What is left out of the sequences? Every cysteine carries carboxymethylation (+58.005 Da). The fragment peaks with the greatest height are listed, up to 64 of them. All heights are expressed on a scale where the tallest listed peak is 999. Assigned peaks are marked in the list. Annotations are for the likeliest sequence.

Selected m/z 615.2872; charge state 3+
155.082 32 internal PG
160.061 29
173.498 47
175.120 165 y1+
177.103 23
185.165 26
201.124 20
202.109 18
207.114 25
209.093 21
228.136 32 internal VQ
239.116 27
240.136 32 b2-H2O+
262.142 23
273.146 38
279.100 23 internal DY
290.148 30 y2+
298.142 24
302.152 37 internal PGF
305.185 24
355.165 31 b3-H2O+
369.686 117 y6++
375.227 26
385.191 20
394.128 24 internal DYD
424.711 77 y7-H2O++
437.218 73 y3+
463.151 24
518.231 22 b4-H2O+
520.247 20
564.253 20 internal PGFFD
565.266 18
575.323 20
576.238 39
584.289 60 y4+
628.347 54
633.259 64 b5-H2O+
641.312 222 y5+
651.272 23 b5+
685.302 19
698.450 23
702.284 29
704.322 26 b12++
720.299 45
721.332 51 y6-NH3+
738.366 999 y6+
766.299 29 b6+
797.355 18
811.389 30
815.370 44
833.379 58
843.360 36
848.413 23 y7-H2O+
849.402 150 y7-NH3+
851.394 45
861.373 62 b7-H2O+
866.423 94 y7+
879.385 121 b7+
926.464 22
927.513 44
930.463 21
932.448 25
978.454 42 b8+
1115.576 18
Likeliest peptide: EKDYDS[Formyl]LVQPGFFDR (90%)
Modified residues: formylation on S6; Chemical formula: C83H118N20O28; Explained intensity: 72%; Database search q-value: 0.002; Measured neutral mass: 1842.840 Da

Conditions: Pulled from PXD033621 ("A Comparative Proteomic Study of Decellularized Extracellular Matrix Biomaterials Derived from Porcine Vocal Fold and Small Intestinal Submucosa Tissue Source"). The sample comes from Sus scrofa. Protease used: trypsin. MS/MS acquired on Orbitrap Fusion.